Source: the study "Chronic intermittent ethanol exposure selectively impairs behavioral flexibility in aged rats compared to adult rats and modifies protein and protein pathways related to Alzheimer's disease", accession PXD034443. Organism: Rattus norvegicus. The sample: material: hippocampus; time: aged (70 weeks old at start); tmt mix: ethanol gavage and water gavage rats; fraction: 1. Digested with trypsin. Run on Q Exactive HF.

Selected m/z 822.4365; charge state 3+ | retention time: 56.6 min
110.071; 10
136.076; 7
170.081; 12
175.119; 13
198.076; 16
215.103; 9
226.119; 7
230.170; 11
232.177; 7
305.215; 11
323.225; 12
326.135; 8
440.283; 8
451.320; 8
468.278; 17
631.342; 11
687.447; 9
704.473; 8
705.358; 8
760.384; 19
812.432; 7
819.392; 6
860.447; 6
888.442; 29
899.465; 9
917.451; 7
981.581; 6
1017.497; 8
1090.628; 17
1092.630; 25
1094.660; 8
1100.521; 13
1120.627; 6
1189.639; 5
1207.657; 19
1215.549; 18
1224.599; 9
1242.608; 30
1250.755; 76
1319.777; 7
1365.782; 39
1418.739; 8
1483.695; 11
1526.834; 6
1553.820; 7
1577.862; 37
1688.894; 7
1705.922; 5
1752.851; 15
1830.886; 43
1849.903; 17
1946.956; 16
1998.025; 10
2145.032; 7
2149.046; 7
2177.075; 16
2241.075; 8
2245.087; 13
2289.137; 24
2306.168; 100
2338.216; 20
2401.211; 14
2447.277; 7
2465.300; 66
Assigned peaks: 175.119 = y1+ +R, 704.473 = y3+ +PK(tmtpro), 981.581 = y5+ +NY, 1094.660 = y6+ +L, 1250.755 = y8+ +GV, 1365.782 = y9+ +N(deam), 1577.862 = y11+ +PD, 1705.922 = y12+ +Q, 1998.025 = y14+ +YE, 468.278 = b1+ +(tmtpro)-Y, 631.342 = b2+ +Y, 760.384 = b3+ +E, 888.442 = b4+ +Q, 1100.521 = b6+ +PD, 1215.549 = b7+ +N(deam), 687.447 = y3-NH3+, 1688.894 = y12-NH3+, 440.283 = a1+, 860.447 = a4+, 2465.300 = prec+, 136.076 = immonium Y, 305.215 = cleaved tag
Matches:
1) (tmtpro)-YYEQPDN(deam)GVLNYPK(tmtpro)R, probability 0.99
Elemental formula: C100[13C]14H171N23[15N]4O33; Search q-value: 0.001; Taxon: Rattus norvegicus; Order not shown by the fragments: P5-D6, G8-V9, N11-Y12, P13-K14